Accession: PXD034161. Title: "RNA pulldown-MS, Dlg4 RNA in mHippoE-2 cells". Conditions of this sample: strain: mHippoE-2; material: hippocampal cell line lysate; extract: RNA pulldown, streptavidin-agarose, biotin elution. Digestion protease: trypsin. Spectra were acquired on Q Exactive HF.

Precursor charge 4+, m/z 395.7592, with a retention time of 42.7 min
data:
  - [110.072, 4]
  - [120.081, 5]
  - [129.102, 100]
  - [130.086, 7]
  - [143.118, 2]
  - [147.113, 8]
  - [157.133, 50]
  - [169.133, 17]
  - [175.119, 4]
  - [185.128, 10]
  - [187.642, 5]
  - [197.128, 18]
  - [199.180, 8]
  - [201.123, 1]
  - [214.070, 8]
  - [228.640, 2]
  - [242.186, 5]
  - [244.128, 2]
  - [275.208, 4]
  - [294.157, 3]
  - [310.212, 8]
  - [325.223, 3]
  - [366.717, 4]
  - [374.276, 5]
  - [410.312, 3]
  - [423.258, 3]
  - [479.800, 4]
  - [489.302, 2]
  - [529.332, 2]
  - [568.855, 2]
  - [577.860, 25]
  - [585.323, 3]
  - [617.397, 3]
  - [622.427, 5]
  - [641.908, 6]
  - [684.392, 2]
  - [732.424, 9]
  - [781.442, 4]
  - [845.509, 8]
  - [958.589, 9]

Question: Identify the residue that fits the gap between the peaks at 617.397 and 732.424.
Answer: The residue matching the gap of 115.027 is aspartate (D), residue mass 115.027.

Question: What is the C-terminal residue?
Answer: Lysine, K.

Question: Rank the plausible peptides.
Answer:
  AIIKPVIIDKDVKK - 99%

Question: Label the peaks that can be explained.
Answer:
mz,ion
147.113,y1+
275.208,y2+
374.276,y3+
187.642,y3++
489.302,y4+
617.397,y5+
732.424,y6+
366.717,y6++
845.509,y7+
423.258,y7++
958.589,y8+
479.800,y8++
529.332,y9++
577.860,y10++
641.908,y11++
185.128,b2+
622.427,b6+
129.102,y1-H2O+
130.086,y1-NH3+
568.855,y10-H2O++
157.133,a2+
169.133,int(PV-CO)
197.128,int(PV)
242.186,int(IK)
244.128,int(DK)
310.212,int(PVI)
325.223,int(KPV)

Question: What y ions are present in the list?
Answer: y1, y2, y3, y4, y5, y6, y7, y8, y9, y10 and y11.

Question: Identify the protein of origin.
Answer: Leucine zipper protein 1 (Luzp1, Q8R4U7), residues 755 to 768; the same sequence is also encoded elsewhere (other genes: 1).